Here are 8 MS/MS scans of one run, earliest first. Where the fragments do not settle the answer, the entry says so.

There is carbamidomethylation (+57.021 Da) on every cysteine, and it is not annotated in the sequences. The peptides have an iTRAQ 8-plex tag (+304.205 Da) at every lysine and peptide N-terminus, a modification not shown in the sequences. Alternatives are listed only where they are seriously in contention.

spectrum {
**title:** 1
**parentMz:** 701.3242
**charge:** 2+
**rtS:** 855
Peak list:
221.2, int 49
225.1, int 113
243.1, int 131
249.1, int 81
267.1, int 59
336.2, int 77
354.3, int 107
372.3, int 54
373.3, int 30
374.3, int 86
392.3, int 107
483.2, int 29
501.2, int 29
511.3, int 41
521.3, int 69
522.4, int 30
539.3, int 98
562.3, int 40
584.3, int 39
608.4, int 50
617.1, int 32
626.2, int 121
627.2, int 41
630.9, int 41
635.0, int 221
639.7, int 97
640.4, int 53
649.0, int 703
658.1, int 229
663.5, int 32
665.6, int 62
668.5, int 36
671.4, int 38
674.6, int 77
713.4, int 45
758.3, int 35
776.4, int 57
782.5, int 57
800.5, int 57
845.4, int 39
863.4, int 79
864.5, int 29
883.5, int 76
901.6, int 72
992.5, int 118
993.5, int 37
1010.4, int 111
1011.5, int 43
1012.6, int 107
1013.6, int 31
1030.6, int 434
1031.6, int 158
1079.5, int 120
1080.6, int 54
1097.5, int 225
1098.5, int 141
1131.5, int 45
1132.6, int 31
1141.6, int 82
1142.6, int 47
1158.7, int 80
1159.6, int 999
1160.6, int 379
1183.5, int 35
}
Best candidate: SFSSSTEEHS, 0.99
Peak assignments: y2-H2O 225.1, y2 243.1, y3-H2O 354.3, y3 372.3, b1 392.3, y4-H2O 483.2, y4 501.2, a2 511.3, b2-H2O 521.3, b2-H2O isotope 522.4, b2 539.3, y5-H2O 584.3, b3-H2O 608.4, b3 626.2, b3 isotope 627.2, b9 2+ 649.0, b4 713.4, y7-H2O 758.3, y7 776.4, b5-H2O 782.5, b5 800.5, y8-H2O 845.4, y8 863.4, y8 isotope 864.5, b6-H2O 883.5, b6 901.6, y9-H2O 992.5, y9-H2O isotope 993.5, y9 1010.4, y9 isotope 1011.5, b7-H2O 1012.6, b7-H2O isotope 1013.6, b7 1030.6, b7 isotope 1031.6, a8 1131.5, b8-H2O 1141.6, b8-H2O isotope 1142.6, b8 1159.6, b8 isotope 1160.6

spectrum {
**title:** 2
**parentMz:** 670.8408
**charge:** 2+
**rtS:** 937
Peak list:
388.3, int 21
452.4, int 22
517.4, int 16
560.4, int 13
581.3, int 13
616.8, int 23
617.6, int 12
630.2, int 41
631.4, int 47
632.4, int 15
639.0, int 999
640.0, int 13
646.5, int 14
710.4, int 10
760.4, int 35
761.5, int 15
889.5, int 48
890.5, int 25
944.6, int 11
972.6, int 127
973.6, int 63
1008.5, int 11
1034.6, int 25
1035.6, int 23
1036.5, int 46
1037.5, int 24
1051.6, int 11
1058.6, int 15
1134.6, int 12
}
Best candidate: M[+15.9949]EEANLASR, 0.90
Peak assignments: b1 452.4, b2 581.3, y6 631.4, y6 isotope 632.4, b3 710.4, y7 760.4, y7 isotope 761.5, y8 889.5, y8 isotope 890.5, b6 1008.5

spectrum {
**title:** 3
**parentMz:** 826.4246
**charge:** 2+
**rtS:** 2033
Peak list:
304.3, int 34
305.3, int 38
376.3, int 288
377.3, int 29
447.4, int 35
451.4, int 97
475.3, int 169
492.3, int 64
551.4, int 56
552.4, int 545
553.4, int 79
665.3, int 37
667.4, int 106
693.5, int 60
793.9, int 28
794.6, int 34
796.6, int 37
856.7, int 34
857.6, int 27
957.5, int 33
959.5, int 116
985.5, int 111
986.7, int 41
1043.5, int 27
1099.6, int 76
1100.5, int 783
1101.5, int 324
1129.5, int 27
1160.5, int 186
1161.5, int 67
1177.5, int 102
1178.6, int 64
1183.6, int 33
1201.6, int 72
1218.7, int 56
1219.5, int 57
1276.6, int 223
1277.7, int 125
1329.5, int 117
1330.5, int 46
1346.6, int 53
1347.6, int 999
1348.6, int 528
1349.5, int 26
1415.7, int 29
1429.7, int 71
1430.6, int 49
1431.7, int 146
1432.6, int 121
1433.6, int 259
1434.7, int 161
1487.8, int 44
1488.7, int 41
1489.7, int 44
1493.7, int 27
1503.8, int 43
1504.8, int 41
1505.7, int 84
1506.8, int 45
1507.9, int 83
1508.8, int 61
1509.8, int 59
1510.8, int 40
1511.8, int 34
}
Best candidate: unidentified

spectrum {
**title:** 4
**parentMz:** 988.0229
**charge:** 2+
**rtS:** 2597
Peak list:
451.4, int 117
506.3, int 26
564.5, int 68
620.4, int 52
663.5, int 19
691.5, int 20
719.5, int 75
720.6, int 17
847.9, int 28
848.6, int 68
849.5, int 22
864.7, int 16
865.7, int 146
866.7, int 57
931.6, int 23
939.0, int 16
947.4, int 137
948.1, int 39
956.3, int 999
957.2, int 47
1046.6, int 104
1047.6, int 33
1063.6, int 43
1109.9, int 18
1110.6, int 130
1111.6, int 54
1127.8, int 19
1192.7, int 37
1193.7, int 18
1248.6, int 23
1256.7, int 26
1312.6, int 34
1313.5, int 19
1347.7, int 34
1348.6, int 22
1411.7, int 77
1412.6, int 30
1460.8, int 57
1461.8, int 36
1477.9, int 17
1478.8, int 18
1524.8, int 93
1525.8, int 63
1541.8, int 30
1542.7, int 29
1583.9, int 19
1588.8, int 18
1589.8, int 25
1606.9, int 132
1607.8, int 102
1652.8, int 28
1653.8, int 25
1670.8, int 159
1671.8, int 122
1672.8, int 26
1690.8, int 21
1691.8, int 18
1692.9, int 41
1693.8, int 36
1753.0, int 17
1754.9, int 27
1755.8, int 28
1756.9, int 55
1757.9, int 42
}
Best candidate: SDIVGFDGQSTLLYR, 0.35; another sequence or form, 0.65
Peak assignments: y3 451.4, y4 564.5, b3 620.4, a4 691.5, b4 719.5, b4 isotope 720.6, y11 1256.7, b11 1411.7, b11 isotope 1412.6, b12 1524.8, b12 isotope 1525.8

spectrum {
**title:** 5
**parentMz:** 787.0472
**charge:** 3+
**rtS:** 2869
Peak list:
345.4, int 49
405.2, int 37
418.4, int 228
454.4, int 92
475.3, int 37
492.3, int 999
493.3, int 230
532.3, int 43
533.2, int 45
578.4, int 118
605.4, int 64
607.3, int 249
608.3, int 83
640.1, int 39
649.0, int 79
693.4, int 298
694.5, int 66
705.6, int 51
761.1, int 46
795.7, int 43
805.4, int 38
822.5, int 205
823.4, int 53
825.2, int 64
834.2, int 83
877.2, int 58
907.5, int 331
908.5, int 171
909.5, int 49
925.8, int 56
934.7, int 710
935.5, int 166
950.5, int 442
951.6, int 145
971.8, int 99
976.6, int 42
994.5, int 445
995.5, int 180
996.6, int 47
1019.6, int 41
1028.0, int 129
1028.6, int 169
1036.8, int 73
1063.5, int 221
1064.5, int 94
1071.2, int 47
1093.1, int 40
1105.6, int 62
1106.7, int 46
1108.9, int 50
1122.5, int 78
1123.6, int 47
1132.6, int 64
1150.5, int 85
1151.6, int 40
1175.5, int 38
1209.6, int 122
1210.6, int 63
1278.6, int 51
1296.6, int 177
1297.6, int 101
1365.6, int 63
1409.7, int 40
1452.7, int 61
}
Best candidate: LCDEQLSSQSHYDFGLR, 0.99
Peak assignments: y3 345.4, b1 418.4, y7 2+ 454.4, y4-NH3 475.3, y4 492.3, y4 isotope 493.3, b2 578.4, y10 2+ 605.4, y5 607.3, y5 isotope 608.3, y11 2+ 649.0, b3 693.4, b3 isotope 694.5, y12 2+ 705.6, b4 822.5, b4 isotope 823.4, y14 2+ 834.2, y7 907.5, y7 isotope 908.5, b13 2+ 934.7, b5 950.5, b5 isotope 951.6, y16 2+ 971.8, y8 994.5, y8 isotope 995.5, b6 1063.5, b6 isotope 1064.5, b16 2+ 1093.1, y9 1122.5, y9 isotope 1123.6, b7-H2O 1132.6, b7 1150.5, b7 isotope 1151.6, y10 1209.6, y10 isotope 1210.6, y11-H2O 1278.6, y11 1296.6, y11 isotope 1297.6, b9 1365.6, y12 1409.7, b10 1452.7

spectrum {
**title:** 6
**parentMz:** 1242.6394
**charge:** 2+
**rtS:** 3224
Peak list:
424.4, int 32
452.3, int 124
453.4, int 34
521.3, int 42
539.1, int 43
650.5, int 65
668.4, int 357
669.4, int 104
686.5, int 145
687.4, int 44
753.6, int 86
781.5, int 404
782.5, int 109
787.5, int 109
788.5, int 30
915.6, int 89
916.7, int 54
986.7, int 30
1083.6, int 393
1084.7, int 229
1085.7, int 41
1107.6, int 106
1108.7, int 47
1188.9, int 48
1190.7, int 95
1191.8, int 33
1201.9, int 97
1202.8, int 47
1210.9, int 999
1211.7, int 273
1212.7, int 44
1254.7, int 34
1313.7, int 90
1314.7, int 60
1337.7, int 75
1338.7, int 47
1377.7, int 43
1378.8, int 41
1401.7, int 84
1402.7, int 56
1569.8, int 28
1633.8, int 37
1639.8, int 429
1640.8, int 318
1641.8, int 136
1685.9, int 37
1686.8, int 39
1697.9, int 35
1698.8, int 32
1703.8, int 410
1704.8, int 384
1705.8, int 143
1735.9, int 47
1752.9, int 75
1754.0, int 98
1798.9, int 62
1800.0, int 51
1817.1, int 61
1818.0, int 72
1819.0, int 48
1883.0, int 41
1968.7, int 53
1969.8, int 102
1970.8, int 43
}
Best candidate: FSELPTQM[+15.9949]FPAGATPAEITR, 0.99
Peak assignments: a1 424.4, b1 452.3, b1 isotope 453.4, b2-H2O 521.3, b3-H2O 650.5, b3 668.4, y6 686.5, y6 isotope 687.4, y14 2+ or a4 753.6, b4 781.5, b4 isotope 782.5, y7 787.5, y7 isotope 788.5, y9 915.6, y9 isotope 916.7, y11 1083.6, y11 isotope 1084.7, b7 1107.6, b7 isotope 1108.7, b8 1254.7, y13 1377.7, y13 isotope 1378.8, b9 1401.7, b9 isotope 1402.7, b11 1569.8, y16-H2O 1685.9, b13 1697.9, b13 isotope 1698.8, y16 1703.8, y16 isotope 1704.8, b14 1798.9, y17 1817.1, y17 isotope 1818.0

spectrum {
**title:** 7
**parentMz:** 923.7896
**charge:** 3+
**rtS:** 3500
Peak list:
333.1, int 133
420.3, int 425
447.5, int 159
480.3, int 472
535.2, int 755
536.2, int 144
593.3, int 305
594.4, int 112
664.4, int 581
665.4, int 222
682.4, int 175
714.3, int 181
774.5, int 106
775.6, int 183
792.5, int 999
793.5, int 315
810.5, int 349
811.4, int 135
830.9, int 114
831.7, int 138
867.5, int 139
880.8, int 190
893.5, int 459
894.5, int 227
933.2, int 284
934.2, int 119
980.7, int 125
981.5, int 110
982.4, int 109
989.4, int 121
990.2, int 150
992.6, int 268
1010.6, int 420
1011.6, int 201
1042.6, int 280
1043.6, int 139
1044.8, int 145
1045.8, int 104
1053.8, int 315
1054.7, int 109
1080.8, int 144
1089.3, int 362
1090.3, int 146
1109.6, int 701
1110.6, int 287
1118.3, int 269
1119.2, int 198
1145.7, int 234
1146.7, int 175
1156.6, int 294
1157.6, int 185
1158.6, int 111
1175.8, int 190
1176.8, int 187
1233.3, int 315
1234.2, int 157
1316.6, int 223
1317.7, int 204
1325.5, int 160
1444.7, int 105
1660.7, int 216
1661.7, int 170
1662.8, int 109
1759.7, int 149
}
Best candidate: DDFQTVVSEQCNHLQAIFASR, 0.99
Peak assignments: y3 or y6 2+ 333.1, b1 420.3, y4 480.3, b2 535.2, b2 isotope 536.2, y5 593.3, y5 isotope 594.4, y6 664.4, y6 isotope 665.4, b3 682.4, y7-H2O 774.5, y7 792.5, y7 isotope 793.5, b4 810.5, b4 isotope 811.4, y14 2+ 830.9, y15 2+ 880.8, b5-H2O 893.5, b13 2+ 933.2, y17 2+ or b14-H2O 2+ 980.7, b14 2+ 989.4, b6-H2O 992.6, b6 1010.6, b6 isotope 1011.6, y9 1042.6, y9 isotope 1043.6, y18 2+ or b15-H2O 2+ 1044.8, b15 2+ 1053.8, b16 2+ 1089.3, b7 1109.6, b7 isotope 1110.6, y19 2+ 1118.3, b17 2+ 1145.7, y10 1156.6, y10 isotope 1157.6, y20 2+ 1175.8, y11 1316.6, y11 isotope 1317.7, b9 1325.5, y12 1444.7, y14 1660.7, y14 isotope 1661.7

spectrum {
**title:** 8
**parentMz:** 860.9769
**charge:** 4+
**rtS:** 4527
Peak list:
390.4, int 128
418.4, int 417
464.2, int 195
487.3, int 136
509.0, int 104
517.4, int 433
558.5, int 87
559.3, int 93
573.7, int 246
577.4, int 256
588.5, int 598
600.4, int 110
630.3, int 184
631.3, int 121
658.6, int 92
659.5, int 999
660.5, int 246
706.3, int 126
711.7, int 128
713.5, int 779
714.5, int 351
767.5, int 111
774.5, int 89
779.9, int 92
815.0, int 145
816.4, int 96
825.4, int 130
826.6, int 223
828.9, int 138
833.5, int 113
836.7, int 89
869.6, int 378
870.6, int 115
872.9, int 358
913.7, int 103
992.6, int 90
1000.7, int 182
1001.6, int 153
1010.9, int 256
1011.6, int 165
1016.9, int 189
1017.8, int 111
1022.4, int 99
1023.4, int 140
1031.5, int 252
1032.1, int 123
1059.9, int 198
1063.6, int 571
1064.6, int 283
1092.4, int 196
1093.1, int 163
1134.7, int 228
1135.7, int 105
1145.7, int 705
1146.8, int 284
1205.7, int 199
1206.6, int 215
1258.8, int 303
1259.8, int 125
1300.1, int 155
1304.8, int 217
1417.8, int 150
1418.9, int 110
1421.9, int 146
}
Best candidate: no peptide assigned

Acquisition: In terms of species, the sample is from Rattus rattus. Sample details: material: INS-1E insulinoma cells; strain: INS-1E. Proteins were cut into peptides with trypsin. Acquisition details: instrument LTQ Orbitrap Velos, fragmentation CID. Fragment masses are of low resolution, good to about 0.5 m/z.